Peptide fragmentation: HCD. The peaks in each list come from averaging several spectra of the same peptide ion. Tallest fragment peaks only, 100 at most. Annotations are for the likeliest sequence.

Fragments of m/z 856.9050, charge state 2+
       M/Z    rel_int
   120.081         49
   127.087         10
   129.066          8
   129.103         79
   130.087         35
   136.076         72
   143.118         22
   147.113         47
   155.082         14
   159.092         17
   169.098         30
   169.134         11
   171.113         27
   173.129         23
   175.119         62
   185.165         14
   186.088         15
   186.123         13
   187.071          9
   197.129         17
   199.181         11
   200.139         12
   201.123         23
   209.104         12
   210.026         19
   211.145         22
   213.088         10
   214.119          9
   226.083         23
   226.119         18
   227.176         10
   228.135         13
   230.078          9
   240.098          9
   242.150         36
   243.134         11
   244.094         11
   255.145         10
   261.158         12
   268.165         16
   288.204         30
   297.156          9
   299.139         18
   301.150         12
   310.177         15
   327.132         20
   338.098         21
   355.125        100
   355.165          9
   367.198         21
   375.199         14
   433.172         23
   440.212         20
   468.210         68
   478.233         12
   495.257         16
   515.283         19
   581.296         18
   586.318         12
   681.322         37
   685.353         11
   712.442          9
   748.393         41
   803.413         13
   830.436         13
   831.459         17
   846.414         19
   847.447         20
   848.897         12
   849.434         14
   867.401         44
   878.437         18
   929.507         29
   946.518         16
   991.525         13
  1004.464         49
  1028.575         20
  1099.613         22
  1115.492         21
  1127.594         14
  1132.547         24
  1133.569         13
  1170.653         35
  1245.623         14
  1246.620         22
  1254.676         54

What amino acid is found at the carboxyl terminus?
Lysine [K].

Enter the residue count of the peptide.
Its length is 14 residues.

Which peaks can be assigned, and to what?
147.113 y1 +K
310.177 y2 +Y
367.198 y3 +G
495.257 y4 +Q
681.322 y6 +GE
867.401 y7 +W
1004.464 y8 +H
226.083 b2 +Q[-17.0265]N
355.125 b3 +E
468.210 b4 +L
581.296 b5 +L
846.414 b7 +QH
129.103 y1-H2O
130.087 y1-NH3
478.233 y4-NH3
1115.492 y9-NH3
338.098 b3-NH3
327.132 a3
440.212 a4
136.076 immonium Y
159.092 immonium W

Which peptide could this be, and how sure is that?
Q[-17.0265]NELLQHWGEQGYK (very high)

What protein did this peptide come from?
HTH-type transcriptional repressor BluR (bluR, P75989), residues 224 to 237.

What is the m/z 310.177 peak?
The ion y2 gives the peak at m/z 310.177; it corresponds to the last 2 residues (YK), charge 1+.

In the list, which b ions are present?
b2, b3, b4, b5 and b7.

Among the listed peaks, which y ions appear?
y1, y2, y3, y4, y6, y7 and y8.